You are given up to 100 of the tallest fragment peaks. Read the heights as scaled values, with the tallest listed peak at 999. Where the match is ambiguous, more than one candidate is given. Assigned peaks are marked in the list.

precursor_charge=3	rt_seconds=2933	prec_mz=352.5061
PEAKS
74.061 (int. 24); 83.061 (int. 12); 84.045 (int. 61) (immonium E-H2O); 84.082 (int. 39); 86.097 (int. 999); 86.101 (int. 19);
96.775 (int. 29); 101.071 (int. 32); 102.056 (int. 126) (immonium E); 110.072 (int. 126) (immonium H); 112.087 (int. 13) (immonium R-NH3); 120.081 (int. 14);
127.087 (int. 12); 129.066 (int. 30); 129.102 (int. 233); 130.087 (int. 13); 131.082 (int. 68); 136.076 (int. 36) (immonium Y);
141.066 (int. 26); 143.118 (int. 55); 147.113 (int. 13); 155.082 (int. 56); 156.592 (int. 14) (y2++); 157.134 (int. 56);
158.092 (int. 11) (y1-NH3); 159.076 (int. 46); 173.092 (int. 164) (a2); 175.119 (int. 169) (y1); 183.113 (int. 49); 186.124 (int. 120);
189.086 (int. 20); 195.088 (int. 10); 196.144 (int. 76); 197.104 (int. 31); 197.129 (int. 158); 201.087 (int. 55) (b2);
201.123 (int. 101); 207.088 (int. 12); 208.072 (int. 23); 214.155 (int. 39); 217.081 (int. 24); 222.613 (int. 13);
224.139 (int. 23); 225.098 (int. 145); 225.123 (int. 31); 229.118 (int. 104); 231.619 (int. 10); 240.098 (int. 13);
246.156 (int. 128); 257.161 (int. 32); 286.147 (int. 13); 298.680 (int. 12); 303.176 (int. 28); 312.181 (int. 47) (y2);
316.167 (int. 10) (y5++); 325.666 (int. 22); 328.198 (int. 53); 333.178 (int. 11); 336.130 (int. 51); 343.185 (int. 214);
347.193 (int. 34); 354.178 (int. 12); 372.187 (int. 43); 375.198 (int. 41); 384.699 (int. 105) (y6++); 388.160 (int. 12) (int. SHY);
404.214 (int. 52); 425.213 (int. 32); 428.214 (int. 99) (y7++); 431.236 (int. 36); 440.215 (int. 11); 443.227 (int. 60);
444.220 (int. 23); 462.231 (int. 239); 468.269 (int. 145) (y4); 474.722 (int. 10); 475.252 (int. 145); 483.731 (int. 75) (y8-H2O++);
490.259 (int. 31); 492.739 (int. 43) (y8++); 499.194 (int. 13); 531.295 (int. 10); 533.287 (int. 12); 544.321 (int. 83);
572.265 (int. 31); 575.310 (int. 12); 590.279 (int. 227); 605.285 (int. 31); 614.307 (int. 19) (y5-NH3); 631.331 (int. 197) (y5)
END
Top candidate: AESHYGVHR
Reliability: firm, 99%
PTMs: none
Chemical formula: C45H66N16O14
Calculated mass: 1054.4944 Da
Mass error: +1.9 ppm
Share of listed intensity explained: 25%
Termini: one end was not made by the enzyme

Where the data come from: Digestion: trypsin. Data were collected with HCD fragmentation on Q Exactive.